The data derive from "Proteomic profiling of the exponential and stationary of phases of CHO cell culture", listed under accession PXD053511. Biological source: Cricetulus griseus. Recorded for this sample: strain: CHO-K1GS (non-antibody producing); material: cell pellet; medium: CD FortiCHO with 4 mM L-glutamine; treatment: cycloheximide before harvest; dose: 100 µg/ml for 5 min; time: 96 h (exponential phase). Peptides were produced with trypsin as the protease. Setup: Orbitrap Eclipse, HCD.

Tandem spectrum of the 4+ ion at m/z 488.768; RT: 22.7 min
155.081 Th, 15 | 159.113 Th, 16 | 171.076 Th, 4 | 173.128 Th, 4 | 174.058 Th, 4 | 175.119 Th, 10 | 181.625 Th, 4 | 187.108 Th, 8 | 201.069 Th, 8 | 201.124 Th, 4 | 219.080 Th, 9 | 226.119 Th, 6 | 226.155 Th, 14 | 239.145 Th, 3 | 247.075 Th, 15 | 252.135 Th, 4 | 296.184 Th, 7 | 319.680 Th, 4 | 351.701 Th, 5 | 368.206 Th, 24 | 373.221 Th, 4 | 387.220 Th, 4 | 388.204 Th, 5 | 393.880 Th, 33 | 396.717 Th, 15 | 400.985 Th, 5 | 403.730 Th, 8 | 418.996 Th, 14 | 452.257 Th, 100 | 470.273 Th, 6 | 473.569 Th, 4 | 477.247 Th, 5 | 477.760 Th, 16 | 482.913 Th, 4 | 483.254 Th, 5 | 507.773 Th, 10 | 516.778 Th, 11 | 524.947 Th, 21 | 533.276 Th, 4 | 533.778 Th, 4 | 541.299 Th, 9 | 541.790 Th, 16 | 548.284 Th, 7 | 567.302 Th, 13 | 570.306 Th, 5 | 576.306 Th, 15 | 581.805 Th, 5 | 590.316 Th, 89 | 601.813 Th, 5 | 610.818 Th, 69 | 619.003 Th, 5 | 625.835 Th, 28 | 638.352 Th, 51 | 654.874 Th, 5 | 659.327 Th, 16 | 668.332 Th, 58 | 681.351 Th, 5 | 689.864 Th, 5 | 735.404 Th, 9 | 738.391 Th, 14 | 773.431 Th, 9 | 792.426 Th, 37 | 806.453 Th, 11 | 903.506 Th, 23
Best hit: PKPGPPQAPQGSSPRPPTR
Certainty: 99%
Modifications: none
Monoisotopic mass: 1951.0388 Da
Cleavages seen: 12 of 18
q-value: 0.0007
Measured neutral mass: 1951.043 Da
Peak assignments: internal PG 155.081; y1 175.119; internal PQ 226.119; b2 226.155; b5 2+ 239.145; internal PGP 252.135; b7 2+ 351.701; y3 373.221; b8 2+ 387.220; y11 3+ 393.880; y4 470.273; internal PGPPQ 477.247; y9 2+ 477.760; y15 3+ 524.947; y10-NH3 2+ 533.276; y10-NH3 2+ isotope 533.778; y10 2+ 541.790; internal PGPPQA 548.284; y17 3+ 576.306; y11-NH3 2+ 581.805; y11 2+ 590.316; y18 3+ 619.003; y12 2+ 625.835; y13-NH3 2+ 681.351; y13 2+ 689.864; y14 2+ 738.391; b8 773.431